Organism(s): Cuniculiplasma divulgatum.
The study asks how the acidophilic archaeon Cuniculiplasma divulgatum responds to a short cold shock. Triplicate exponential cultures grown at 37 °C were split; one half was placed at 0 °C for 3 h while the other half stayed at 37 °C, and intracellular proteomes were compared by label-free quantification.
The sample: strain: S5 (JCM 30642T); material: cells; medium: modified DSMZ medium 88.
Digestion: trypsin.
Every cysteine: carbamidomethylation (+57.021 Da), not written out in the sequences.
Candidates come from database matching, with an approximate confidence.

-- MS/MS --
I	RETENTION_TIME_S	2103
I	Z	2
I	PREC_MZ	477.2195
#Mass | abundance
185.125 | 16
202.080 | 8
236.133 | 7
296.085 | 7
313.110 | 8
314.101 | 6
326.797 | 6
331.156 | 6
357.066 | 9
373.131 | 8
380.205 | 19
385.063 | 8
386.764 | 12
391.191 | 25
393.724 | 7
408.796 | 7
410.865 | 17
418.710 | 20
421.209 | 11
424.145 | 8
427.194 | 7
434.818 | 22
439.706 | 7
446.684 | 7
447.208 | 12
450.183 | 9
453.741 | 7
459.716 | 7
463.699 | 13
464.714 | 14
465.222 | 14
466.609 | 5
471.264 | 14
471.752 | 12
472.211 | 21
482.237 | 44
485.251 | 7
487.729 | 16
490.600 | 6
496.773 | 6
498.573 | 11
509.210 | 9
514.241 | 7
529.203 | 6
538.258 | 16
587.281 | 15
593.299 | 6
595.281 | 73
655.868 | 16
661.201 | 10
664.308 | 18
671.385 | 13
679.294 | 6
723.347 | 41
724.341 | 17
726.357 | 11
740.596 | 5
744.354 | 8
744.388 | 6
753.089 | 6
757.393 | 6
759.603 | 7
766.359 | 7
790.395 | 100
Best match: ETGAGFSER (prob. 98%)
Elemental formula: C39H60N12O16 | Calculated monoisotopic mass: 952.4250 Da | Precursor mass error: -0.6 ppm | Explained intensity: 18% | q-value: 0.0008 | Protein: Isopentenyl-diphosphate delta-isomerase (fni, A0A1N5S2H7) | Position in protein: 190-198 | Species: Cuniculiplasma divulgatum | Observed mass: 952.424 Da | Order not fixed by the main ion series: E1-T2, G3-A4, S7-R9
Interpreted peaks:
391.191,y(3)+
538.258,y(4)+
595.281,y(5)+
723.347,y(7)+